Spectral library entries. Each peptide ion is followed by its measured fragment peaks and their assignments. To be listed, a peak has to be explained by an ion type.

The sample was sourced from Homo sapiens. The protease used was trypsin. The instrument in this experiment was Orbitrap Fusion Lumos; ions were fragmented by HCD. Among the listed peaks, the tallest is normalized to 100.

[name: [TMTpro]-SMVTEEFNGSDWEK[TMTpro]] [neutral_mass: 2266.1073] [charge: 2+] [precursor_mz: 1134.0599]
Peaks
[305.214 34.1] (intact tag)
[364.251 9.4] (a1)
[392.246 58.7] (b1)
[451.320 100.0] (y1)
[495.292 12.9] (a2)
[505.277 9.0] (b2-H2O)
[523.287 74.7] (b2)
[562.352 7.3] (y2-H2O)
[580.363 49.2] (y2)
[594.360 23.6] (a3)
[622.356 78.5] (b3)
[705.392 5.2] (b4-H2O)
[723.403 42.5] (b4)
[766.442 99.5] (y3)
[824.450 11.0] (a5)
[834.436 10.3] (b5-H2O)
[852.446 49.1] (b5)
[881.468 23.4] (y4)
[953.494 10.0] (a6)
[963.477 5.0] (b6-H2O)
[968.500 22.4] (y5)
[981.488 78.0] (b6)
[1007.512 5.0] (y6-H2O)
[1025.522 96.5] (y6)
[1100.561 10.7] (a7)
[1122.541 6.6] (y7-NH3)
[1125.554 32.7] (prec-NH3++)
[1128.557 36.9] (b7)
[1139.565 16.3] (y7)
[1225.579 5.0] (b8-NH3)
[1242.599 12.4] (b8)
[1286.633 15.7] (y8)
[1299.620 4.9] (b9)
[1386.656 5.7] (b10)
[1398.655 4.5] (y9-NH3)
[1415.677 6.9] (y9)
[1484.663 7.4] (b11-NH3)
[1501.680 14.6] (b11)
[1645.769 5.9] (y11)
$$$$
Assignment confidence: 99%

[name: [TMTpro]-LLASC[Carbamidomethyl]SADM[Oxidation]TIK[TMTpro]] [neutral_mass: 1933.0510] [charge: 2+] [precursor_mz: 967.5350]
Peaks
[305.214 39.4] (intact tag)
[390.303 31.2] (a1)
[418.299 94.6] (b1)
[451.320 100.0] (y1)
[531.383 55.0] (b2)
[564.404 30.7] (y2)
[602.420 51.6] (b3)
[665.452 20.2] (y3)
[689.453 19.1] (b4)
[748.489 35.9] (y4-CH4SO)
[812.488 13.8] (y4)
[863.517 17.1] (y5-CH4SO)
[935.540 16.1] (prec-CH4SO++)
[1122.579 33.4] (b8)
[1123.582 40.0] (b8 iso1)
[1268.648 13.3] (y9-CH4SO)
$$$$
Assignment confidence: 99%

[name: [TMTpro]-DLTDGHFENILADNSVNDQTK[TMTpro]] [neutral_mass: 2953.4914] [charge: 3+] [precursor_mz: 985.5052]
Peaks
[110.071 12.3] (imm(H))
[305.214 6.0] (intact tag)
[391.161 5.4] (int. FEN)
[420.242 10.2] (b1)
[451.320 27.9] (y1)
[472.244 46.7] (b6++)
[533.326 4.2] (b2)
[545.779 20.9] (b7++)
[552.368 23.8] (y2)
[610.300 47.1] (b8++)
[658.316 7.7] (b9-H2O++)
[658.814 7.7] (b9-NH3++)
[663.400 8.7] (y3-NH3)
[667.321 100.0] (b9++)
[680.427 21.4] (y3)
[714.859 5.4] (b10-H2O++)
[723.863 53.5] (b10++)
[749.401 23.7] (b4)
[771.898 3.9] (b11-NH3++)
[780.405 14.7] (b11++)
[780.907 16.9] (b11++ iso1)
[795.454 14.8] (y4)
[806.422 28.7] (b5)
[815.923 4.7] (b12++)
[816.425 5.3] (b12++ iso1)
[873.438 7.6] (b13++)
[873.939 9.8] (b13++ iso1)
[892.473 4.0] (y5-NH3)
[909.496 33.0] (y5)
[915.486 7.4] (a6)
[943.481 19.8] (b6)
[964.970 4.7] (b15-H2O++)
[965.471 6.0] (b15-NH3++)
[1008.565 12.0] (y6)
[1090.549 4.9] (b7)
[1095.596 10.3] (y7)
[1192.614 4.0] (y8-NH3)
[1209.639 9.8] (y8)
[1219.593 4.8] (b8)
[1324.667 10.4] (y9)
[1333.636 8.3] (b9)
[1378.683 4.8] (y10-NH3)
[1395.705 14.5] (y10)
[1446.720 4.9] (b10)
[1491.766 3.9] (y11-NH3)
[1508.789 8.8] (y11)
$$$$
Assignment confidence: 99%

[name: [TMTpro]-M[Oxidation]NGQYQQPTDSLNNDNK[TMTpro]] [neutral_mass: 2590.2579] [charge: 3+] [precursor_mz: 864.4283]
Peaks
[136.076 44.3] (imm(Y))
[171.113 9.8] (int. PT-CO)
[181.097 9.4] (int. PT-H2O)
[199.107 6.3] (int. PT)
[257.124 9.2] (int. QQ)
[292.129 24.4] (int. QY)
[296.124 11.7] (int. PTD-H2O)
[305.214 15.3] (intact tag)
[314.135 21.8] (int. PTD)
[401.167 18.5] (int. PTDS)
[420.188 6.8] (int. QYQ)
[451.320 33.1] (y1)
[452.251 21.6] (b1)
[565.364 52.7] (y2)
[566.294 13.9] (b2)
[623.315 18.0] (b3)
[680.391 35.3] (y3)
[687.375 27.8] (b4-CH4SO)
[702.853 8.7] (y10-NH3++)
[711.364 11.3] (y10++)
[723.379 11.2] (a4)
[734.348 8.8] (b4-NH3)
[751.374 100.0] (b4)
[777.407 8.0] (y4-NH3)
[794.434 37.3] (y4)
[850.439 17.4] (b5-CH4SO)
[886.442 10.6] (a5)
[891.451 18.2] (y5-NH3)
[908.477 58.1] (y5)
[914.437 46.5] (b5)
[978.498 27.2] (b6-CH4SO)
[1014.501 6.2] (a6)
[1021.561 12.0] (y6)
[1042.496 45.8] (b6)
[1091.567 7.2] (y7-NH3)
[1106.556 28.9] (b7-CH4SO)
[1108.590 13.9] (y7)
[1142.559 10.7] (a7)
[1153.529 8.7] (b7-NH3)
[1170.555 61.0] (b7)
[1223.621 7.5] (y8)
[1404.698 15.6] (y10-NH3)
[1421.722 26.9] (y10)
$$$$
Assignment confidence: 99%